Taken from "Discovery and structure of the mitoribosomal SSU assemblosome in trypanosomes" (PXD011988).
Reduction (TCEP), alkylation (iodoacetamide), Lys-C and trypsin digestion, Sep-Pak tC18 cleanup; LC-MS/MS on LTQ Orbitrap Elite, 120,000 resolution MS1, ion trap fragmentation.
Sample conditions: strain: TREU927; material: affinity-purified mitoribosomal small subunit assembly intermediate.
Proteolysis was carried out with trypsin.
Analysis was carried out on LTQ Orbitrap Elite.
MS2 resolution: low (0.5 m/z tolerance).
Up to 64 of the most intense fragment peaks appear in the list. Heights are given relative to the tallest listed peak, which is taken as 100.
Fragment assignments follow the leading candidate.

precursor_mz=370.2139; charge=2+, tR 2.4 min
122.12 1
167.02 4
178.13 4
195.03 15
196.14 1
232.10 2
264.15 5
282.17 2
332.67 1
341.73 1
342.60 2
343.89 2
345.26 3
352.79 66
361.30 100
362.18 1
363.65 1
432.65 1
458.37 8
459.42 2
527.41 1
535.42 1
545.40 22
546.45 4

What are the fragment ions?
361.30 [prec-H2O++]; 545.40 [y5+]; 195.03 [b2+]; 458.37 [y4+]; 264.15 [b3-H2O+]; 178.13 [b2-NH3+]; 546.45 [y5+ iso1]; 167.02 [a2+]; 345.26 [y3+]; 282.17 [b3+]; 459.42 [y4+ iso1]

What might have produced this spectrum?
GHSLLGR
Conf.: 99%

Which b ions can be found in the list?
b2 and b3.

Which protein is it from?
SAM-dependent MTase RsmB/NOP-type domain-containing protein (Tb11.01.8230, Q381D3), residues 1006 to 1012.

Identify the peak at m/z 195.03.
Identity of m/z 195.03: b2+ - the first 2 residues (GH), charge 1+.